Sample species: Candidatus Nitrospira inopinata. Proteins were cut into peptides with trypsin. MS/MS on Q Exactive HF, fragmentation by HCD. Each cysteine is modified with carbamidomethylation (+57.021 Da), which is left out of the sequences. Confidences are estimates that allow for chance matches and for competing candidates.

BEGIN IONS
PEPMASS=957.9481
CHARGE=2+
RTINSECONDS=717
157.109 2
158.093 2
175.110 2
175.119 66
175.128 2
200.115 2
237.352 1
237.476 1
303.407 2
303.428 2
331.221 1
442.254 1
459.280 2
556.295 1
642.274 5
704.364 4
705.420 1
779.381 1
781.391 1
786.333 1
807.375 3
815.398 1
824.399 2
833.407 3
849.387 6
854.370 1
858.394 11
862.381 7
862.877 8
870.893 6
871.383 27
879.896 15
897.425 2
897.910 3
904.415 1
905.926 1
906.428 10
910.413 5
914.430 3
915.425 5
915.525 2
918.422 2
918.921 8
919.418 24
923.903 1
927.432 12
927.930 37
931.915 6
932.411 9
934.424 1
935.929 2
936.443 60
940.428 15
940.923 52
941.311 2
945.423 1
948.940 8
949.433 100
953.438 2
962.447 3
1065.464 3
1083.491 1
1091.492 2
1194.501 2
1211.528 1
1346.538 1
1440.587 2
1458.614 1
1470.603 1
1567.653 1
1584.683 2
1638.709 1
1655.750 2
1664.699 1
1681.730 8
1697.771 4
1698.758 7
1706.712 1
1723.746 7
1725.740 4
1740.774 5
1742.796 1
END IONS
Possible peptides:
1. (carb)-RVASHTEEEEMNQRR (confidence 80%)
Observed mass: 1913.882 Da
Ions assigned: {"175.119": "y1", "331.221": "y2", "459.280": "y3", "704.364": "y5", "833.407": "y6", "962.447": "y7", "1091.492": "y8", "858.394": "y14^2+", "200.115": "b1", "824.399": "b7", "953.438": "b8", "1211.528": "b10", "1584.683": "b13", "1740.774": "b14", "870.893": "b14^2+", "157.109": "y1-H2O", "158.093": "y1-NH3", "442.254": "y3-NH3", "556.295": "y4-NH3", "815.398": "y6-H2O", "945.423": "y7-NH3", "1697.771": "y14-H2O", "1698.758": "y14-NH3", "849.387": "y14-H2O^2+", "807.375": "b7-NH3", "1065.464": "b9-NH3", "1194.501": "b10-NH3", "1567.653": "b13-NH3", "1723.746": "b14-NH3", "862.381": "b14-NH3^2+", "948.940": "precursor-H2O^2+", "949.433": "precursor-NH3^2+", "862.877": "b14-NH3^2+ isotope"}